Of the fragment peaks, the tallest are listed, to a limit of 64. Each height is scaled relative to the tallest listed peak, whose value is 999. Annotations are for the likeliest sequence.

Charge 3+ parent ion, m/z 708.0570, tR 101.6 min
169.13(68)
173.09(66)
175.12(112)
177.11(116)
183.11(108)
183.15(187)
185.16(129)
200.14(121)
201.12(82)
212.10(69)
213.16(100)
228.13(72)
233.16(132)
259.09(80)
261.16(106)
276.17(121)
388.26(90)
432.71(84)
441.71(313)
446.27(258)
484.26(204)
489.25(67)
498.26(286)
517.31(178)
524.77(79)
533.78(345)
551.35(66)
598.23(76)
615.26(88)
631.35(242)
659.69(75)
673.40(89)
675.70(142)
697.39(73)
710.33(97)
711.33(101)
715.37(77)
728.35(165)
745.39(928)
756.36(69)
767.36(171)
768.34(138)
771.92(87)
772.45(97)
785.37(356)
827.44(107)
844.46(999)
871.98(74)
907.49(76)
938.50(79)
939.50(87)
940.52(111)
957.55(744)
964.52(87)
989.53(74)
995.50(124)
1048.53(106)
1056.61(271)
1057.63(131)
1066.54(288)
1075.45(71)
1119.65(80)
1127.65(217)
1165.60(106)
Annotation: {"175.12": "y1", "185.16": "int(VL-CO)", "200.14": "a2", "213.16": "int(VL)", "228.13": "b2", "259.09": "int(EE)", "276.17": "y2", "446.27": "y4", "517.31": "y5", "598.23": "b5-NH3", "615.26": "b5", "631.35": "y6", "710.33": "b6-H2O", "728.35": "b6", "745.39": "y7", "767.36": "b7-H2O", "768.34": "b7-NH3", "785.37": "b7", "827.44": "y8-NH3", "844.46": "y8", "939.50": "y18-NH3++", "940.52": "y9-NH3", "957.55": "y9", "995.50": "b9", "1048.53": "b10-H2O", "1056.61": "y10", "1066.54": "b10", "1127.65": "y11", "1165.60": "b11"}
Proposed peptide: QVEEELGPIAVLVNNAGITR
Estimated probability: 99%
PTMs: none
Elemental formula: C92H156N26O31
Backbone bonds with an ion: 14 of 19
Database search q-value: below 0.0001
From protein: Acetoacetyl-CoA reductase (phaB, P50204)

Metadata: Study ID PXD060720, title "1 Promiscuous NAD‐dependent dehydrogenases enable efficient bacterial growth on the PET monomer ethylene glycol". Sample origin: Paracoccus denitrificans SD1. Sample details: material: cells. Digestion was done with trypsin. Instrument used: Orbitrap Exploris 480. Fragmentation used: HCD.